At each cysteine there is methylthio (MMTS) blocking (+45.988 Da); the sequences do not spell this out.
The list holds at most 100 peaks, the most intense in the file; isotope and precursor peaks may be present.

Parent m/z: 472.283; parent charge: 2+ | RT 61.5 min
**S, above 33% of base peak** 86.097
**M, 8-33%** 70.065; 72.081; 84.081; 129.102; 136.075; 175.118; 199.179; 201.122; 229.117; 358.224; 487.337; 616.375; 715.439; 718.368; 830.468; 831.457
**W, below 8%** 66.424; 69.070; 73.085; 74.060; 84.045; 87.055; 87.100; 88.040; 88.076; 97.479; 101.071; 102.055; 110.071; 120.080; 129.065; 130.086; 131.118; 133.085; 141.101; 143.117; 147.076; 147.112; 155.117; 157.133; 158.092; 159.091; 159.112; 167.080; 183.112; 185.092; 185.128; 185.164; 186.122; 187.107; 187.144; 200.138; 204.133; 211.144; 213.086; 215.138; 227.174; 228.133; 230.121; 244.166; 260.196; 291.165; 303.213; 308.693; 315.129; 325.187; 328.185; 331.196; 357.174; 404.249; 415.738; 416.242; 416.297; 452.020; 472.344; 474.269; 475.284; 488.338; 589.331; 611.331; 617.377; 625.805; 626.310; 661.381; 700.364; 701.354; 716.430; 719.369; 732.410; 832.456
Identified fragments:
ion	m/z
y1	175.118
y2	303.213
y3	416.297
y4	487.337
y4++	244.166
y5	616.375
y5++	308.693
y6	715.439
y6++	358.224
y7	830.468
y7++	415.738
b2	229.117
b3	328.185
y1-NH3	158.092
a2	201.122
int(AL-CO)	157.133
int(AL)	185.128
imm V	72.081
imm E-H2O	84.045
imm K-NH3	84.081
imm L/I	86.097
imm D	88.040
imm E	102.055
imm V isotope	73.085
imm L/I isotope	87.100
b2 isotope	230.121
y7++ isotope	416.242
y4 isotope	488.338
y5 isotope	617.377
Peptide call: LDVEALKR (prob. 0.99)
Mods: none
Elemental formula: C41H74N12O13
Bond coverage: 7 of 7
Protein: Cell division control protein 10 (CDC10, P25342)

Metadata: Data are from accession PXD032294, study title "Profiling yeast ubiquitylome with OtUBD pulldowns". The sample was obtained from Saccharomyces cerevisiae. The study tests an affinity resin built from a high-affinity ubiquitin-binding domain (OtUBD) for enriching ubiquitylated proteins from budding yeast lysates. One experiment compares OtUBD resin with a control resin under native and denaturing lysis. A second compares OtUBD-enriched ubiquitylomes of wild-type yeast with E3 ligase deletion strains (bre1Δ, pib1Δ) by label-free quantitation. Conditions of this sample: material: whole cell lysate, affinity pulldown eluate; medium: YPD; time: mid-exponential phase. Digestion of the proteins employed trypsin. Instrument of acquisition: Q Exactive.